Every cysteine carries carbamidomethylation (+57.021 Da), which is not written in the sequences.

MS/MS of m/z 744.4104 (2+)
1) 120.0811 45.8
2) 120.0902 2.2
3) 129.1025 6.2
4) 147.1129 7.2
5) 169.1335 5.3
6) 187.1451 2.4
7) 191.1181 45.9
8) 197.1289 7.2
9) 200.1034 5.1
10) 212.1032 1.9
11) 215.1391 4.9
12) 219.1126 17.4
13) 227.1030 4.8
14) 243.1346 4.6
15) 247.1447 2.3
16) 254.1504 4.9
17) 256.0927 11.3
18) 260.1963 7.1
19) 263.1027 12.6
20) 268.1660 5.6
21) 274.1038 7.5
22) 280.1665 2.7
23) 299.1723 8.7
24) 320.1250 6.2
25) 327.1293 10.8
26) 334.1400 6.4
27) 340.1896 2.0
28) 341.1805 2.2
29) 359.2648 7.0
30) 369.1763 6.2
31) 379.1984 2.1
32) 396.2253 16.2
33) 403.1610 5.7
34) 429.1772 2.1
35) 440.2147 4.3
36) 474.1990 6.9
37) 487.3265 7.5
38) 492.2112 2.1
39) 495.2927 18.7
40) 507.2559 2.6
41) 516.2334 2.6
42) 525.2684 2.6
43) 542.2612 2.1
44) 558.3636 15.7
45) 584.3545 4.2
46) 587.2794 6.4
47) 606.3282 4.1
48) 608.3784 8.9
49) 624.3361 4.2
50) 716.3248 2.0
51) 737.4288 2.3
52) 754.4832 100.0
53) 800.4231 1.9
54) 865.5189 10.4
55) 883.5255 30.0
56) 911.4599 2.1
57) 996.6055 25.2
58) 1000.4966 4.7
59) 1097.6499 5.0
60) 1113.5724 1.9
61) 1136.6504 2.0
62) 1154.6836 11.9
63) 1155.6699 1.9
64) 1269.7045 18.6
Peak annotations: 147.1129 (y1 +K), 260.1963 (y2 +L), 359.2648 (y3 +V), 487.3265 (y4 +Q), 558.3636 (y5 +A), 754.4832 (y7 +PV), 883.5255 (y8 +E), 996.6055 (y9 +L), 1097.6499 (y10 +T), 1154.6836 (y11 +G), 1269.7045 (y12 +N(deam)), 219.1126 (b2 +AF), 334.1400 (b3 +N(deam)), 492.2112 (b5 +GT), 129.1025 (y1-H2O), 865.5189 (y8-H2O), 474.1990 (b5-H2O), 587.2794 (b6-H2O), 716.3248 (b7-H2O), 191.1181 (a2), 169.1335 (internal PV-CO), 187.1451 (internal TL-CO), 197.1289 (internal PV), 200.1034 (internal AQ), 215.1391 (internal TL), 227.1030 (internal EP), 243.1346 (internal LE), 256.0927 (internal N(deam)GT-H2O), 263.1027 (internal FN(deam)), 268.1660 (internal PVA), 274.1038 (internal N(deam)GT), 299.1723 (internal VAQ), 320.1250 (internal FN(deam)G), 340.1896 (internal LEP), 396.2253 (internal PVAQ), 495.2927 (internal PVAQV), 608.3784 (internal PVAQVL), 120.0811 (immonium F)
Candidates, best first: {"AFN(deam)GTLEPVAQVLK": "firm"}
PTMs: deamidation on N3; Formula: C68H110N16O21; Monoisotopic mass: 1486.8031 Da; Error: +2.1 ppm; Bond coverage: 11 of 13; Precursor neutral mass: 1486.806 Da

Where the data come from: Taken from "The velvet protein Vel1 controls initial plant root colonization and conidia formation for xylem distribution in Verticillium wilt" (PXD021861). Sampled organism(s): Verticillium dahliae JR2. Experimental condition: strain: JR2; material: mycelium; medium: potato dextrose medium; time: 72 h growth; extract: GFP-Trap affinity pull-down. Protease: trypsin. Mass spectrometer: Q Exactive HF. Peaks come from MaxQuant's processed lists, in which most multiply charged fragments are given as 1+.